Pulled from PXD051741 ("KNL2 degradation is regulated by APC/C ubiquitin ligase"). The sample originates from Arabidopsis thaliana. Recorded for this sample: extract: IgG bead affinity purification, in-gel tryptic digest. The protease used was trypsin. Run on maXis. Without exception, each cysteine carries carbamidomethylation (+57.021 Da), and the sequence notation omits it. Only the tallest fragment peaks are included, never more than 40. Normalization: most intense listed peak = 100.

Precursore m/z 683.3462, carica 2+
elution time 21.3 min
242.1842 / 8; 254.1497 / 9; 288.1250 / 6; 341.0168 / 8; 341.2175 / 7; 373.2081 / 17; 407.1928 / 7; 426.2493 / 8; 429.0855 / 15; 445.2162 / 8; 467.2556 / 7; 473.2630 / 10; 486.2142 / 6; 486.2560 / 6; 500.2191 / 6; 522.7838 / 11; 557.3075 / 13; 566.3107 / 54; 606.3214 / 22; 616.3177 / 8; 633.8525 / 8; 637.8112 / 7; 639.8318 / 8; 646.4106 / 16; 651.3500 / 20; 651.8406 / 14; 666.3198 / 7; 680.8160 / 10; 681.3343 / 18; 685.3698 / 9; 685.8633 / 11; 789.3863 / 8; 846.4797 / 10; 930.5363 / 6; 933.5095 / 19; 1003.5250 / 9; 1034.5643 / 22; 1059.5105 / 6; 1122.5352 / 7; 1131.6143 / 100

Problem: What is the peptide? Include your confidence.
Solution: SM[+15.9949]PTSEAFRPVK
Posterior probability: 0.99
Also possible: none found

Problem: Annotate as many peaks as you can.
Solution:
* 1131.61 = y10
* 566.31 = y10++
* 1034.56 = y9
* 651.35 = prec-CH4SO++
* 933.51 = y8
* 646.41 = y5
* 557.31 = y10-H2O++
* 846.48 = y7
* 639.83 = y11++
* 467.26 = y8++

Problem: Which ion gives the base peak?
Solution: Ion: y10. m/z: 1131.6143. Corresponds to the last 10 residues (PTSEAFRPVK), charge 1+.

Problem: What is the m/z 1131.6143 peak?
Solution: Assignment for m/z 1131.6143: y10, i.e. the last 10 residues (PTSEAFRPVK), charge 1+.

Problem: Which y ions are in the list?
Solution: y5, y7, y8, y9, y10 and y11.